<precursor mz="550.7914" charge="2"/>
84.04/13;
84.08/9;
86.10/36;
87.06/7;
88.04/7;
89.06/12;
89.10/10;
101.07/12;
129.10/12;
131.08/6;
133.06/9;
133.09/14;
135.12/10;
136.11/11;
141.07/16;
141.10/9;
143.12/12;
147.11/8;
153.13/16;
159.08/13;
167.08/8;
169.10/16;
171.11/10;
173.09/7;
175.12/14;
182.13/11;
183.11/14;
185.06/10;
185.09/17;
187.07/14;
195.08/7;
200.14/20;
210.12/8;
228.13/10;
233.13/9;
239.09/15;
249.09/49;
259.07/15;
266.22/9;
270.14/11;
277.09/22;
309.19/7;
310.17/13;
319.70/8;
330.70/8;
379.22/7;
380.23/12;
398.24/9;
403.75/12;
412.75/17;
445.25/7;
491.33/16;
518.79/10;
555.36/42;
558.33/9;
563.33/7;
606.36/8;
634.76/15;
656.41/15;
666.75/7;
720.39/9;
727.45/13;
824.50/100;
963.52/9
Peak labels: 175.12 is y1; 555.36 is y5; 656.41 is y6; 727.45 is y7; 824.50 is y8; 412.75 is y8²⁺; 277.09 is b2; 319.70 is y6-H2O²⁺; 403.75 is y8-H2O²⁺; 259.07 is b2-H2O; 249.09 is a2; 518.79 is prec-CH4SO²⁺; 270.14 is internal PAT; 84.04 is imm(E-H2O); 86.10 is imm(L/I)
Match: M(ox)EPATPLAVR (almost certain)
Modifications: oxidation on M1 | Chemical formula: C47H81N13O15S | Precursor mass error: -1.2 ppm | Source protein: Rab3 GTPase-activating protein non-catalytic subunit (Rab3gap2, Q8BMG7) | Protein positions: 366-375 | Organism: Mus musculus | Neutral mass: 1099.568 Da | Order taken from the database: M1-E2, P6-V9

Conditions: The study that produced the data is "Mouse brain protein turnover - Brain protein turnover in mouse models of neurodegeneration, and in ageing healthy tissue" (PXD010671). The sample was prepared from Mus musculus. Sample conditions: medium: heavy lysine (13C6-lysine) diet. The protease used was trypsin. MS instrument: Q Exactive | fragmentation: HCD.